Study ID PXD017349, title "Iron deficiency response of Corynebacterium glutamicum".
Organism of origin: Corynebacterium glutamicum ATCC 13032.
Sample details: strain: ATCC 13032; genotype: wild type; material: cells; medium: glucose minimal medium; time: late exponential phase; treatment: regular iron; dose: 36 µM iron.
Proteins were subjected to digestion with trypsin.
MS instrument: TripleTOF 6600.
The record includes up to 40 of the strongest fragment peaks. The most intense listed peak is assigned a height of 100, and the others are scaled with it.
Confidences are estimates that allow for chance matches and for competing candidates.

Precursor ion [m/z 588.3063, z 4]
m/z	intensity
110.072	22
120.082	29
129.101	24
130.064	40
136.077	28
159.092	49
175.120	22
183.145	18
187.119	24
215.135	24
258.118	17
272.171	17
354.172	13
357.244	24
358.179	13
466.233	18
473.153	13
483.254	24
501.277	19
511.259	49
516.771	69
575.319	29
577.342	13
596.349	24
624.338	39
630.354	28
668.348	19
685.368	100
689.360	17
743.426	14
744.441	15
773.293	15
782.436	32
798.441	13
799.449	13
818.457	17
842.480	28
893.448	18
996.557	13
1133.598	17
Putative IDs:
  QRPELWTLYNGGHLPGENIR [90%]
Molecular formula: C105H160N32O30 | Matched intensity: 47% | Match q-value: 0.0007 | Protein match: Sulfate adenylyltransferase subunit 2 (Cgl2815, Q8NLX1) | Location: 165-184 | Taxon: Corynebacterium glutamicum | Order not shown by the fragments: Q1-R2, P3-E4, W6-H13, P15-I19
Fragment matches: immonium H = 110.072 | immonium Y = 136.077 | immonium W = 159.092 | y1 = 175.120 | b4 = 511.259 | y10-NH3 2+ = 516.771 | a5 = 596.349 | b5 = 624.338 | y6-NH3 = 668.348 | y6 = 685.368 | y18 3+ = 689.360 | y7 = 798.441 | y7 13C = 799.449 | b7-H2O = 893.448